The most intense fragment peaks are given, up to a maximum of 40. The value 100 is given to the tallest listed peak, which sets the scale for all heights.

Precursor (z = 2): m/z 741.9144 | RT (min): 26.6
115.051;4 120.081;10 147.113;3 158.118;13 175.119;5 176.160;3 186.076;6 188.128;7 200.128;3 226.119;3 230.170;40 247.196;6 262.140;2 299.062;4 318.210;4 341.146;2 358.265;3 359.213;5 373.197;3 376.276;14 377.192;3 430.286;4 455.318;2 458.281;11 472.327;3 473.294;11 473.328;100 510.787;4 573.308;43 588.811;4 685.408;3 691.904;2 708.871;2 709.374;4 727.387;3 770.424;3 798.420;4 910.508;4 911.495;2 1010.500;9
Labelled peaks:
int(PGA)	226.12
intact tag	230.17
int(DPGA)	341.15
y1-H2O	358.27
y1	376.28
a1	430.29
y2-H2O	455.32
b1	458.28
y2	473.33
b2	573.31
y4	685.41
b4-H2O	709.37
b4	727.39
a5	770.42
b5	798.42
b7	1010.50
Peptide: [+229.1629]-K[+100.0160]DPGAPDPK[+229.1629] [probable, 90%]
Chemical formula: C60[13C]8H109N13[15N]2O21 | Theoretical neutral mass: 1481.8132 Da | Matched intensity: 69% | Bonds covered: 6 of 8 | Source protein: Myosin light chain kinase 2, skeletal/cardiac muscle (Mylk2, Q8VCR8) | Position in protein: 52-60 | Organism: Mus musculus | Precursor neutral mass: 1481.814 Da | Residues whose order the peaks leave open: P3-G4, P6-D7

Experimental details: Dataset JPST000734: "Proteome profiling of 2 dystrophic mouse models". Taxonomy: Mus musculus. Experimental condition: strain: C57BL/6 background; material: tibialis anterior muscle; health: mixed: healthy and Duchenne muscular dystrophy models; time: 80 weeks of age; multiplexed genotypes: wild type, mdx, mdx52 (3 mice each); fraction: IEF fraction 15. Protein digestion was performed with trypsin. Precursors were fragmented using HCD; instrument: Q Exactive.